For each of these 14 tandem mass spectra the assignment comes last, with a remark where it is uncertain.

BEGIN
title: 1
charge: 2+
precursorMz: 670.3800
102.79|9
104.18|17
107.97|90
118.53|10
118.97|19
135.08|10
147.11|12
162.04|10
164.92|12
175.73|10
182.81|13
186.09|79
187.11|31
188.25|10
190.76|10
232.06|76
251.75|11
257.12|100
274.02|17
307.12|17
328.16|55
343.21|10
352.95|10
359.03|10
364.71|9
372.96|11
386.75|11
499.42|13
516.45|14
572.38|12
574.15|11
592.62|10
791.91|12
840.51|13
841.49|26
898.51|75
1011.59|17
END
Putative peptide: NAAALGPGVLQATR isolated at M+1
Assignment confidence: 90%
Also possible: -
Modified residues: none; Chemical formula: C57H99N19O18; Intensity explained: 40%; Bonds covered: 5 of 13; Neutral mass: 1338.745 Da (M+1 peak)
Peak labels: y(8) at 841.49, y(9) at 898.51, y(10) at 1011.59, b(2) at 186.09, b(3) at 257.12, b(4) at 328.16

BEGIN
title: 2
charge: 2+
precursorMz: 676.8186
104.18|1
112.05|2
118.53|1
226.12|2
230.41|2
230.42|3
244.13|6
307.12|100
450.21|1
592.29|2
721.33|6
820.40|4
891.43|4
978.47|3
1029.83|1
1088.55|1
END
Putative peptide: AATMSAVEAATC[Carbamidomethyl]R[Methyl]
Assignment confidence: 85%
Also possible: -
Modified residues: carbamidomethylation on C12 and methylation on R13; Chemical formula: C53H93N17O20S2; Precursor mass error: +0.2 ppm; Intensity explained: 20%; Bonds covered: 7 of 12; Neutral mass: 1351.623 Da
Peak labels: y(3) at 450.21, y(5) at 592.29, y(6) at 721.33, y(7) at 820.40, y(8) at 891.43, y(9) at 978.47, b(3) at 244.13, b(3)-H2O at 226.12

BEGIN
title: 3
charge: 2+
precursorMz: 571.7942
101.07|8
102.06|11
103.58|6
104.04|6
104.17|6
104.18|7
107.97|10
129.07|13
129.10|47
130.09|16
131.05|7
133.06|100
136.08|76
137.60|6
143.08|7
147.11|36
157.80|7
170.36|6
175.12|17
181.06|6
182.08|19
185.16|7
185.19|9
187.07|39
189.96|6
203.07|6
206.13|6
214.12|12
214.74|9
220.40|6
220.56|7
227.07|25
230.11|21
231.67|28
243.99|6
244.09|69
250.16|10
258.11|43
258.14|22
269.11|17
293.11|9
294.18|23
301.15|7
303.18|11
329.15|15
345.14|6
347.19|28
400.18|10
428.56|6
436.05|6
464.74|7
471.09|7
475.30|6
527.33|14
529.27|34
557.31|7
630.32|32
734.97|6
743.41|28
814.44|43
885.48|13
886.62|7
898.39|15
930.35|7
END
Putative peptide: AN[Deamidated]AAALTPEQR
Assignment confidence: 98%
Also possible: -
Modified residues: deamidation on N2; Chemical formula: C47H79N15O18; Precursor mass error: +1.0 ppm; Intensity explained: 31%; Bonds covered: 8 of 10; Neutral mass: 1141.574 Da
Peak labels: y(1) at 175.12, y(2) at 303.18, y(4) at 529.27, y(5) at 630.32, y(6) at 743.41, y(7) at 814.44, y(8) at 885.48, b(2) at 187.07, b(3) at 258.11, b(4) at 329.15, b(5) at 400.18, a(3) at 230.11, a(4) at 301.15, int AAA at 214.12, imm. Q at 101.07, imm. E at 102.06

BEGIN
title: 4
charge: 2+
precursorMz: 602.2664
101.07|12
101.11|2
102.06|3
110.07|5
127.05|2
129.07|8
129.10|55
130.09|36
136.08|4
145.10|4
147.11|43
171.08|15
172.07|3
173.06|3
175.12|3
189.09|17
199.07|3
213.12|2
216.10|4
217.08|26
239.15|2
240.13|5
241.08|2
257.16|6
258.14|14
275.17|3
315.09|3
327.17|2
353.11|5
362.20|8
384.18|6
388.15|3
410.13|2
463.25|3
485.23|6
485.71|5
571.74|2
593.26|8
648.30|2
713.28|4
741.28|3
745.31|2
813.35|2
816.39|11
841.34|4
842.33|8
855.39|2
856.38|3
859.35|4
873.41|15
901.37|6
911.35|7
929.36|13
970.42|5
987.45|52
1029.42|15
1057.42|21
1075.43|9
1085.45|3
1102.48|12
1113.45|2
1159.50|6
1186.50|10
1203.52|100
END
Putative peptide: unassigned
Neutral mass: 1202.518 Da

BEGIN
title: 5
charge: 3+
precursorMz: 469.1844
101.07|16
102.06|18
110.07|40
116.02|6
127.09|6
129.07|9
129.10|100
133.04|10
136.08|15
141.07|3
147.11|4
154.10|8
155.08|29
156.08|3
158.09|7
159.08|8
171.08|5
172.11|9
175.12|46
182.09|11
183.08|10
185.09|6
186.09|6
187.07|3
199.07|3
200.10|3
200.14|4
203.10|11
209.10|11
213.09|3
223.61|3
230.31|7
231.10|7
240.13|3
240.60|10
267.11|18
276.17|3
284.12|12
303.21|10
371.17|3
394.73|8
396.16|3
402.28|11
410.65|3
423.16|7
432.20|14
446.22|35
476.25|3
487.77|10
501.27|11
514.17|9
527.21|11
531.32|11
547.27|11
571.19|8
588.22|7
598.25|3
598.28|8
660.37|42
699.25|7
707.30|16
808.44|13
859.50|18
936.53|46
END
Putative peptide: HESC[Carbamidomethyl]GQC[Carbamidomethyl]TPC[Propionamide]R
Assignment confidence: 75%
Also possible: -
Neutral mass: 1404.531 Da
Peak labels: y(1) at 175.12, y(3) at 446.22, y(3) 2+ at 223.61, y(4) at 547.27, y(5) at 707.30, b(2) at 267.11, b(4) at 514.17, b(5) at 571.19, b(6) at 699.25, y(1)-NH3 at 158.09, imm. Q at 101.07, imm. E at 102.06, imm. H at 110.07, imm. C(cam) at 133.04

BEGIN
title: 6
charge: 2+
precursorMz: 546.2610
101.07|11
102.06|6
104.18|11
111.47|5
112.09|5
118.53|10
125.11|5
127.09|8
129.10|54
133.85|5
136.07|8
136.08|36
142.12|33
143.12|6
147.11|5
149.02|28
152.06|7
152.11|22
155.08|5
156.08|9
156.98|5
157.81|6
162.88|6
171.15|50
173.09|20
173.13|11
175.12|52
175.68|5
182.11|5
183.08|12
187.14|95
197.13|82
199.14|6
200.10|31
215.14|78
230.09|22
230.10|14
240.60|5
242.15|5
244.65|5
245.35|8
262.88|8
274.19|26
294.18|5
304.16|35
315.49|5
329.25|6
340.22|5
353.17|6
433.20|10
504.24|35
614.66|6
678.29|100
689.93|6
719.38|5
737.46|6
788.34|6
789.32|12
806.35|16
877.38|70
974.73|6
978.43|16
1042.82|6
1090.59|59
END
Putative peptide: LTAQC[Propionamide]AEER
Assignment confidence: 90%
Also possible: -
Modified residues: propionamide on C5; Chemical formula: C43H74N14O17S; Precursor mass error: -0.2 ppm; Intensity explained: 54%; Bonds covered: 8 of 8; Neutral mass: 1090.507 Da
Peak labels: y(1) at 175.12, y(2) at 304.16, y(3) at 433.20, y(4) at 504.24, y(5) at 678.29, y(6) at 806.35, y(7) at 877.38, y(8) at 978.43, b(2) at 215.14, y(6)-H2O at 788.34, y(6)-NH3 at 789.32, b(2)-H2O at 197.13, a(2) at 187.14, int TA-H2O at 155.08, int TA at 173.09, int AQ at 200.10, imm. Q at 101.07, imm. E at 102.06, imm. R-NH3 at 112.09

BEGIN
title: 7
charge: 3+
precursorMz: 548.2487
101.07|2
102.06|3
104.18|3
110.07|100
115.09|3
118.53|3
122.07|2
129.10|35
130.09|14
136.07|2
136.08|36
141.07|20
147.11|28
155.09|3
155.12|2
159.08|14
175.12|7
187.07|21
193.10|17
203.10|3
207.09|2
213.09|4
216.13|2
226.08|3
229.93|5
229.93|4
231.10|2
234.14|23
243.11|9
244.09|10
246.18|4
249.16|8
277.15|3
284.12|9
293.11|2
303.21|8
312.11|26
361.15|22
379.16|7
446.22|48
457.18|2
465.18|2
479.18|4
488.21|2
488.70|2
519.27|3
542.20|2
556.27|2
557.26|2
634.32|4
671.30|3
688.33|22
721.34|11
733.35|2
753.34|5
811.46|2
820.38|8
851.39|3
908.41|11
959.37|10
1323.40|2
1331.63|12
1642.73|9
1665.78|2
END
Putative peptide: HC[Propionamide]TEPDRPNEM[Oxidation]VK
Assignment confidence: 55%
Also possible: HC[Propionamide]TEPDRP[Oxidation]NEMVK, probability 35%
These differ only in where the modification sits.
Neutral mass: 1641.724 Da
Peak labels under the best match: y(1) at 147.11, y(2) at 246.18, y(6) at 733.35, y(11) at 1331.63, y(12) 2+ at 753.34, b(2) at 312.11, b(4) at 542.20, y(1)-H2O at 129.10, y(1)-NH3 at 130.09, y(12)-CH4SO 2+ at 721.34, a(2) at 284.12, p at 1642.73, imm. E at 102.06, imm. H at 110.07

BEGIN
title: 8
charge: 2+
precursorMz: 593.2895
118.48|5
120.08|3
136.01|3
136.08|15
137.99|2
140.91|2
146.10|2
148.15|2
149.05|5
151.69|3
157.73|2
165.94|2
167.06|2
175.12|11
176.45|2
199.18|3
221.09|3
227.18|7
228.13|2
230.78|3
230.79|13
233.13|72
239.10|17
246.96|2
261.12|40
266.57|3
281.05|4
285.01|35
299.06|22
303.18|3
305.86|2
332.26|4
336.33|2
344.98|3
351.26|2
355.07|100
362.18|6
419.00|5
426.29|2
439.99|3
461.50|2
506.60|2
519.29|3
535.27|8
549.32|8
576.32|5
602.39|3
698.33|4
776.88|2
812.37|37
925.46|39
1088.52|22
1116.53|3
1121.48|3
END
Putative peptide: PYINYTMQR
Assignment confidence: 99%
Also possible: -
Modified residues: none; Chemical formula: C53H80N14O15S; Precursor mass error: -0.3 ppm; Intensity explained: 45%; Bonds covered: 7 of 8; Neutral mass: 1184.564 Da
Peak labels: y(1) at 175.12, y(2) at 303.18, y(4) at 535.27, y(5) at 698.33, y(6) at 812.37, y(7) at 925.46, y(8) at 1088.52, b(2) at 261.12, a(2) at 233.13, int IN at 228.13, imm. Y at 136.08

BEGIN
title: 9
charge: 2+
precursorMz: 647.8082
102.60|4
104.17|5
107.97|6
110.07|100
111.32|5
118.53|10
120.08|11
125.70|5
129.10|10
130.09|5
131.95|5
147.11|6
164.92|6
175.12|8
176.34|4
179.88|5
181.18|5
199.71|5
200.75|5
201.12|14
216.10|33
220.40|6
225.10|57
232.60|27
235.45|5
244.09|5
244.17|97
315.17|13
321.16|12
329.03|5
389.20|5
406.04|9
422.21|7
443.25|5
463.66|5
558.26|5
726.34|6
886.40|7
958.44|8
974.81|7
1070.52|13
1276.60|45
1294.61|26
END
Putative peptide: HSLASTEFTC[Propionamide]K
Assignment confidence: 90%
Also possible: -
Modified residues: propionamide on C10; Chemical formula: C55H87N15O19S; Precursor mass error: -0.4 ppm; Intensity explained: 41%; Bonds covered: 6 of 10; Neutral mass: 1293.602 Da
Peak labels: y(1) at 147.11, y(2) at 321.16, y(3) at 422.21, y(7) at 886.40, y(9) at 1070.52, b(2) at 225.10, b(7) at 726.34, y(1)-H2O at 129.10, y(1)-NH3 at 130.09, p at 1294.61, imm. H at 110.07, imm. F at 120.08

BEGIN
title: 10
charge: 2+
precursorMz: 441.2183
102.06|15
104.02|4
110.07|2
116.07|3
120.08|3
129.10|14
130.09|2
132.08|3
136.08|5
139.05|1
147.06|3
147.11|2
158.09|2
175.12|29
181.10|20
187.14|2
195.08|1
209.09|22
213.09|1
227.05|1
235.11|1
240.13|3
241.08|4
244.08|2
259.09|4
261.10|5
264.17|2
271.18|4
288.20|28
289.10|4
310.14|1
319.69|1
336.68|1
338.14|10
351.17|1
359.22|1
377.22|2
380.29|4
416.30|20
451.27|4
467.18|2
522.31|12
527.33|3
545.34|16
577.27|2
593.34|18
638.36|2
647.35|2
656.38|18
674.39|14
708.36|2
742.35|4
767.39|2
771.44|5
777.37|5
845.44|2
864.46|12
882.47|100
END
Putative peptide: NC[Propionamide]AAYLR
Assignment confidence: 90%
Also possible: -
Modified residues: propionamide on C2; Chemical formula: C37H60N12O11S; Precursor mass error: -0.5 ppm; Intensity explained: 25%; Bonds covered: 6 of 6; Neutral mass: 880.422 Da
Peak labels: y(1) at 175.12, y(2) at 288.20, y(3) at 451.27, y(4) at 522.31, y(5) at 593.34, y(6) at 767.39, b(2) at 289.10, y(1)-NH3 at 158.09, y(2)-NH3 at 271.18, a(2) at 261.10, imm. Y at 136.08

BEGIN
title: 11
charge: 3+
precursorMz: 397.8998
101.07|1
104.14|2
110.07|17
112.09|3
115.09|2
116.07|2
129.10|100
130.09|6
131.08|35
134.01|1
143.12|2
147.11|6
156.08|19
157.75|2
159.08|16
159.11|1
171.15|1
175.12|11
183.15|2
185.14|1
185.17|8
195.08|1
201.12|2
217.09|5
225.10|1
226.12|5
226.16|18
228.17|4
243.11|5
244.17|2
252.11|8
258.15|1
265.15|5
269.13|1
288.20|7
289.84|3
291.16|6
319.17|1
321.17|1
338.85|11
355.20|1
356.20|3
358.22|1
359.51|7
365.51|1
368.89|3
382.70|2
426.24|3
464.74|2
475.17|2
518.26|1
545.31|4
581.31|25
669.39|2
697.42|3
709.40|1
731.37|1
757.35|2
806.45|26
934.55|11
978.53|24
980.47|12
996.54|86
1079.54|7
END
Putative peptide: SAVKPKPQLSH
Assignment confidence: 99%
Also possible: -
Modified residues: none; Chemical formula: C53H90N16O15; Precursor mass error: +0.3 ppm; Intensity explained: 32%; Bonds covered: 9 of 10; Neutral mass: 1190.678 Da
Peak labels: y(1) at 156.08, y(2) at 243.11, y(3) at 356.20, y(5) at 581.31, y(5) 2+ at 291.16, y(6) at 709.40, y(6) 2+ at 355.20, y(7) at 806.45, y(8) at 934.55, y(10) 3+ at 368.89, b(2) at 159.08, b(3) at 258.15, y(2)-H2O at 225.10, a(2) at 131.08, int PQLS at 426.24, imm. Q at 101.07, imm. H at 110.07

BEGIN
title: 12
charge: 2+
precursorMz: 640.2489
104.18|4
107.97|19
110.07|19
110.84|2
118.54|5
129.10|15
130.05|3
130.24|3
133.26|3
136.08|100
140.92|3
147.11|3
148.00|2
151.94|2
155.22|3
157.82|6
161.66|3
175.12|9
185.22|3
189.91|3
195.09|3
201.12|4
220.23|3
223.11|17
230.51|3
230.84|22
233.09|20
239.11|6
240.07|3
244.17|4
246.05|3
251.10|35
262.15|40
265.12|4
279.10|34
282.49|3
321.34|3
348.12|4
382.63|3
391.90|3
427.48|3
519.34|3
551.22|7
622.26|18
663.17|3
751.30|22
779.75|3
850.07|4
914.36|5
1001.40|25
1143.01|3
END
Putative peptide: not identified
Neutral mass: 1278.483 Da

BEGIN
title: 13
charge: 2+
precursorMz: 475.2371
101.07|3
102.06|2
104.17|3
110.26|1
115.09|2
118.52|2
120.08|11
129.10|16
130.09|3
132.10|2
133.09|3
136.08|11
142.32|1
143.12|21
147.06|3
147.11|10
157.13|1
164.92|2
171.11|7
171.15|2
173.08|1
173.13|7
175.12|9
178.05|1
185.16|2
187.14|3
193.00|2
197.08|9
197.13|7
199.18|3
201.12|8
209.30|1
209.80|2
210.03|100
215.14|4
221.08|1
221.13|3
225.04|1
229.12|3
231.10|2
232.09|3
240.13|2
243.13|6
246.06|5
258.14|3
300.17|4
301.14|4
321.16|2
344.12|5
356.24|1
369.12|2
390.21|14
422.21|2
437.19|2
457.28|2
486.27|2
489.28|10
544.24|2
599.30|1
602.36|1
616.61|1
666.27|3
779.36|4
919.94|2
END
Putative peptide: GLLDETC[Propionamide]K
Assignment confidence: 40%
Also possible: -
Neutral mass: 948.460 Da
Peak labels: y(1) at 147.11, y(2) at 321.16, y(3) at 422.21, y(5) at 666.27, y(6) at 779.36, b(2) at 171.11, y(1)-H2O at 129.10, y(1)-NH3 at 130.09, a(2) at 143.12, imm. E at 102.06

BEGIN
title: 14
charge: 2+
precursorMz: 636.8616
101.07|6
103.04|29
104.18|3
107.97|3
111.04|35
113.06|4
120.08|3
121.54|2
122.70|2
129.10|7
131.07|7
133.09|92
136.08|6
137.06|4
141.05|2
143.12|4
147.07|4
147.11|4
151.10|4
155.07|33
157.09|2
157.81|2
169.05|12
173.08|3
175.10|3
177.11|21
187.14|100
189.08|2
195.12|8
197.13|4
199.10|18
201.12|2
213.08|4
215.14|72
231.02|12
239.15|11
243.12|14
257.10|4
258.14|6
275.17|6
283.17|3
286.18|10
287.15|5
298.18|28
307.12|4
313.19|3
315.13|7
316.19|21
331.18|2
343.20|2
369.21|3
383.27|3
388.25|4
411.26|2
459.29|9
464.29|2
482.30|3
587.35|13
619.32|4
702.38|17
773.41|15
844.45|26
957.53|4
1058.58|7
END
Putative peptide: TLTLAAN[Deamidated]QALQK
Assignment confidence: 95%
Also possible: -
Modified residues: deamidation on N7; Chemical formula: C55H97N15O19; Precursor mass error: +0.1 ppm; Intensity explained: 49%; Bonds covered: 10 of 11; Neutral mass: 1271.709 Da
Peak labels: y(1) at 147.11, y(2) at 275.17, y(3) at 388.25, y(4) at 459.29, y(5) at 587.35, y(6) at 702.38, y(7) at 773.41, y(8) at 844.45, y(9) at 957.53, y(10) at 1058.58, b(2) at 215.14, b(3) at 316.19, y(1)-H2O at 129.10, y(2)-NH3 at 258.14, b(2)-H2O at 197.13, b(3)-H2O at 298.18, b(4)-H2O at 411.26, b(5)-H2O at 482.30, a(2) at 187.14, int TLA at 286.18, int QAL at 313.19, int AN[Deamidated]Q at 315.13, imm. Q at 101.07

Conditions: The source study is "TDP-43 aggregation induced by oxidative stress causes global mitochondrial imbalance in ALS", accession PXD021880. The sample was sourced from Mus musculus. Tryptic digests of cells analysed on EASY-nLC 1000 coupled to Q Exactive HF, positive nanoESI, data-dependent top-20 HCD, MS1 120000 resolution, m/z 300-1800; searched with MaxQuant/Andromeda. Digestion: trypsin. The data come from Q Exactive HF. Peaks come from MaxQuant's processed lists, in which most multiply charged fragments are given as 1+.